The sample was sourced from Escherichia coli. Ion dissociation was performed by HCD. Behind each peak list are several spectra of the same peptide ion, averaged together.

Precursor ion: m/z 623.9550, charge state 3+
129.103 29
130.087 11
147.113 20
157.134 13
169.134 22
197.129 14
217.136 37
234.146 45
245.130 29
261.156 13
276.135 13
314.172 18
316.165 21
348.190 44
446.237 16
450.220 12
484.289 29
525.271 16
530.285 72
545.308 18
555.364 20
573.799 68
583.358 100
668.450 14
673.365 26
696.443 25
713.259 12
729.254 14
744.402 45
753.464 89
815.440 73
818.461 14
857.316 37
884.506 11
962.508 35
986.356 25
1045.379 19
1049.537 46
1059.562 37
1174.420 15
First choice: LRDVVIGMGAC[Glutathione]TDSK 0.99
Mods: glutathionylation on C11; Chemical formula: C74H128N22O28S3; Calculated mass: 1868.8431 Da; Share of listed intensity explained: 38%; Cleavages seen: 8 of 14
Peak labels:
129.103 29 y1-H2O+
130.087 11 y1-NH3+
147.113 20 y1+
157.134 13 ?
169.134 22 ?
197.129 14 ?
217.136 37 ?
234.146 45 y2+
245.130 29 ?
261.156 13 ?
276.135 13 ?
314.172 18 DVV internal
316.165 21 ?
348.190 44 ?
446.237 16 ?
450.220 12 y4+
484.289 29 b4+
525.271 16 ?
530.285 72 ?
545.308 18 ?
555.364 20 a5+
573.799 68 ?
583.358 100 b5+
668.450 14 a6+
673.365 26 ?
696.443 25 b6+
713.259 12 ?
729.254 14 ?
744.402 45 ?
753.464 89 b7+
815.440 73 ?
818.461 14 ?
857.316 37 ?
884.506 11 b8+
962.508 35 ?
986.356 25 y7+
1045.379 19 ?
1049.537 46 ?
1059.562 37 ?
1174.420 15 y9+